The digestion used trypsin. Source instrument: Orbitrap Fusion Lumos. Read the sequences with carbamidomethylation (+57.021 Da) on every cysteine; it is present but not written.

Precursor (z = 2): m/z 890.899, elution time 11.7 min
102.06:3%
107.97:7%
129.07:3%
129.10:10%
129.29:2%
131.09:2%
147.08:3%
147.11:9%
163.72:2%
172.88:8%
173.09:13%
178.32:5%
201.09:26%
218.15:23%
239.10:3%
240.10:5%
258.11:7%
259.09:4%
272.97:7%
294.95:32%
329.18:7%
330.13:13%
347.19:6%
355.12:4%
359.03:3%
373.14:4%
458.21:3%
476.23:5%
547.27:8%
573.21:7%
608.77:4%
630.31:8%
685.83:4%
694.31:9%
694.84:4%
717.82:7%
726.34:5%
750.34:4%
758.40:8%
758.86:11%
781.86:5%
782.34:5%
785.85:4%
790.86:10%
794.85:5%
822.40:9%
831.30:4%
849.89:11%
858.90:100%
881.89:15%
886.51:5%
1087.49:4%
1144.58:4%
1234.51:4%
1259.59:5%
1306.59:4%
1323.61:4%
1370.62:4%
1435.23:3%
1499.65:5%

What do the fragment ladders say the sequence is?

Given a precursor m/z of 890.899 and a charge of 2+, the neutral mass equals 1779.783 Da.

y series, read from the C-terminus, starting from water plus a proton (19.018):
y1 147.11: +128.09 = K
y2 218.15: +71.04 = A
y3 347.19: +129.04 = E
y4 476.23: +129.04 = E
y5 547.27: +71.04 = A
y6 694.31: +147.04 = M(+15.99)
y7 822.40: +128.09 = K
y? 1323.61: +501.21 = an unread stretch
Last y ion to MH+: 457.18 = an unread stretch

The b series is read from the N-terminus and starts from a proton (1.007):
b2 201.09: +200.08 = tentatively A + E, order unknown
b3 330.13: +129.04 = E
b5 573.21: +243.08 = tentatively D + Q, or E + N, order unknown
b7 831.30: +258.09 = possibly E + E
b9 1087.49: +256.19 = possibly K + K
b10 1234.51: +147.02 = M(+15.99)

Given the precursor mass, the b ion at 330.13 and the y ion at 1323.61 break bonds that are 128.06 apart: Q
Given the precursor mass, the b ion at 573.21 and the y ion at 1323.61 break bonds that are 115.02 apart: D
Given the precursor mass, the b ion at 831.30 and the y ion at 822.40 break bonds that are 128.10 apart: K

The steps fix [gap 200.08]EQD[gap 258.09]KKM[Oxidation]AEEAK, where a mass stands for residues that they leave open.

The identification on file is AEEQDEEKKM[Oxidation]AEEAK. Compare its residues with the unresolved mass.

AE accounts for the 200.08 gap (calc. 200.080).
EE accounts for the 258.09 gap (calc. 258.085).
Calculated mass 1779.783 Da; observed 1779.783 Da.

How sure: firm, 99%
Identified fragments: y1 (147.11), y2 (218.15), y3 (347.19), y4 (476.23), y5 (547.27), y6 (694.31), y7 (822.40), y11 (1323.61), y12++ (726.34), y13++ (790.86), b2 (201.09), b3 (330.13), b5 (573.21), b7 (831.30), b9 (1087.49), b10 (1234.51), b13++ (782.34), y1-H2O (129.10), y3-H2O (329.18), y6-CH4SO (630.31), y7-CH4SO (758.40), y10-CH4SO (1144.58), y11-NH3 (1306.59), y12-NH3++ (717.82), y13-CH4SO++ (758.86), y13-H2O++ (781.86), b10-H2O++ (608.77), b13-CH4SO (1499.65), a2 (173.09), p-CH4SO++ (858.90), p-H2O++ (881.89), internal-EQ-H2O (240.10), internal-EQ (258.11), internal-EE (259.09), internal-EQD-H2O (355.12), internal-EQD (373.14), E immonium (102.06)